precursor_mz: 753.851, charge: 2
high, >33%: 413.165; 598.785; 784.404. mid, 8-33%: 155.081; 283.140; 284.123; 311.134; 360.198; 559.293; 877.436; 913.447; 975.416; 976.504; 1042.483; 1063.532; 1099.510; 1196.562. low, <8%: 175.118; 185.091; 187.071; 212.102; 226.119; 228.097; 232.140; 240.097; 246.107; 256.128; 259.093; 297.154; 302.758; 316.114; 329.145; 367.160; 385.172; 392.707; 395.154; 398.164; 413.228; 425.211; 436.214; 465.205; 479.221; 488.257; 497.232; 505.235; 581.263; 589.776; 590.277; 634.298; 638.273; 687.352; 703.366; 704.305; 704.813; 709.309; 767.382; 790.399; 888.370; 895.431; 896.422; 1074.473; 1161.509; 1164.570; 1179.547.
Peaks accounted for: 155.08 int. PG, 175.12 y1, 187.07 int. GE, 212.10 a3, 226.12 int. PQ, 232.14 y2, 240.10 b3, 259.09 int. EE, 283.14 a4, 284.12 int. PGE, 297.15 int. PQA, 311.13 b4, 316.11 int. GEE, 360.20 y3, 392.71 y7²⁺, 413.17 int. PGEE, 425.21 int. PQAQ, 465.21 b6, 488.26 y4, 559.29 y5, 589.78 y11-H2O²⁺, 590.28 y11-NH3²⁺, 598.79 y11²⁺, 634.30 y12²⁺, 638.27 int. PGEEPQ, 687.35 y6, 767.38 y7-NH3, 784.40 y7, 895.43 y8-H2O, 896.42 y8-NH3, 913.45 y8, 1042.48 y9, 1099.51 y10, 1196.56 y11
Best match: [Gln->pyro-Glu]-QGAAPGEEPQAQQGR
Estimated probability: 0.99
Competing matches: none in contention
PTMs: cyclisation to pyroglutamate on the N-terminus
Molecular formula: C61H95N21O24
Calculated monoisotopic mass: 1505.6859 Da
Explained intensity: 77%
Bond coverage: 12 of 14
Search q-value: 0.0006
Neutral mass: 1505.687 Da

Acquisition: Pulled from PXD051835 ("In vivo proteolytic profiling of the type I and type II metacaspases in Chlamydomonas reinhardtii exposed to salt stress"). The sample analysed here came from Chlamydomonas reinhardtii. Experimental condition: material: cells; extract: N-terminal peptides enriched by strong cation exchange; mix: wild type (light label) and metacaspase mutant (heavy label). Digestion protease: trypsin. Fragmentation: HCD; instrument: Q Exactive HF.